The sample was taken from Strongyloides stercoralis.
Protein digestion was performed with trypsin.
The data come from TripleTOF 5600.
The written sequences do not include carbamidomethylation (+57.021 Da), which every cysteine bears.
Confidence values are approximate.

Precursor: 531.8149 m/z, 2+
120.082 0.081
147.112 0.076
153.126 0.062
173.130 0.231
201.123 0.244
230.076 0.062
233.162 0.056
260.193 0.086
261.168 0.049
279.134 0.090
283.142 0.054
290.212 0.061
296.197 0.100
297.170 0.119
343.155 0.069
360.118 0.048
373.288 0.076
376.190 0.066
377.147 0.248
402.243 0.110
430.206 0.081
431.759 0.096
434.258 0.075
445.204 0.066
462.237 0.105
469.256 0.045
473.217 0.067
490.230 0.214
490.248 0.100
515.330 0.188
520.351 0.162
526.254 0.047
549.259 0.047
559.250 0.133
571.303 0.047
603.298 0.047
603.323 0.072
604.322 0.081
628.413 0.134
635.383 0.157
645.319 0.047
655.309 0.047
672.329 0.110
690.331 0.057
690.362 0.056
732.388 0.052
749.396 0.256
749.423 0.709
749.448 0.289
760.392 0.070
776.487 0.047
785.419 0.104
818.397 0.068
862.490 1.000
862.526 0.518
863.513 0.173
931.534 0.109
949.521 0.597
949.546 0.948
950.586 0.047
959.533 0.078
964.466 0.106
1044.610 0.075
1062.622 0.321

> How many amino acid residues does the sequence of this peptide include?
A total of 9 residues.

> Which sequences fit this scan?
LSINDFIIK
Assignment confidence: near certain, 99%

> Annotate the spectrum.
120.082: immonium F, 147.112: y1, 173.130: a2, 201.123: b2, 260.193: y2, 296.197: b3-H2O, 373.288: y3, 376.190: int DFI, 377.147: int NDF, 431.759: y7^2, 490.230: int INDF, 520.351: y4, 526.254: b5-NH3, 635.383: y5, 672.329: b6-H2O, 732.388: y6-NH3, 749.423: y6, 785.419: b7-H2O, 862.490: y7, 931.534: y8-H2O, 949.546: y8, 1062.622: prec

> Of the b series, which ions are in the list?
b2.

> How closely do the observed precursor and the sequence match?
Taking 531.8133 as the calculated m/z, the error equals +3.0 ppm.

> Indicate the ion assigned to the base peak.
The m/z 862.490 peak is y7, meaning the last 7 residues (INDFIIK), charge 1+.